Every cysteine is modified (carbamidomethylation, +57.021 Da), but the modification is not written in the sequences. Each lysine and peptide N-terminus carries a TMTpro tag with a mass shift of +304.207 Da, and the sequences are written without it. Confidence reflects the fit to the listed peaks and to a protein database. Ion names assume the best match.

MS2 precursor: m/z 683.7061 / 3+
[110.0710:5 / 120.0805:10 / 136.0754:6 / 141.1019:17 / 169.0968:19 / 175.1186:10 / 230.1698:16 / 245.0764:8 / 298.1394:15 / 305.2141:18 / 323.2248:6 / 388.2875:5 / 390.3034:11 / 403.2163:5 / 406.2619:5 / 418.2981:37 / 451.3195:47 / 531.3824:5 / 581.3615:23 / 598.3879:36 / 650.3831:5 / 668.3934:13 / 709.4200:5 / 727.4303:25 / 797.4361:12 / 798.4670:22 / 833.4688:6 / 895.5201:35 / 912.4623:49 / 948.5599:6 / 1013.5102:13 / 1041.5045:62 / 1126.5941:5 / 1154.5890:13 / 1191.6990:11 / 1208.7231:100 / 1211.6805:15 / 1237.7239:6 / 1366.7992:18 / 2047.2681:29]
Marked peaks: F immonium (120.0805), Y immonium (136.0754), internal-PA-28 (141.1019), internal-PA (169.0968), internal-ED (245.0764), internal-PAE (298.1394), cleaved tag (305.2141), a1 (390.3034), b1 (418.2981), y1 (451.3195), b2 (581.3615), y2 (598.3879), b3-18 (650.3831), b3 (668.3934), y3-18 (709.4200), y3 (727.4303), b4 (797.4361), y4 (798.4670), y5 (895.5201), b5 (912.4623), a6 (1013.5102), b6 (1041.5045), a7 (1126.5941), b7 (1154.5890)
ID: LYSEDELPAEFK - 99%
Mods: only the fixed ones
Precursor error: +0.1 ppm
Matched intensity: 67%
Bonds covered: 11 of 11
Protein match: Cilia- and flagella-associated protein 20 (Cfap20, Q8BTU1)
Observed mass: 2048.096 Da

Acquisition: The sample comes from Mus musculus. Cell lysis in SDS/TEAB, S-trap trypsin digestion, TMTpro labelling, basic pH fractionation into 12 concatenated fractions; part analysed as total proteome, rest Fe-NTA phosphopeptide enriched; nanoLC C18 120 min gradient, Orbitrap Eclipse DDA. Experimental condition: material: chondrocytes; extract: total protein (unenriched); fraction: 10. The protease here was trypsin.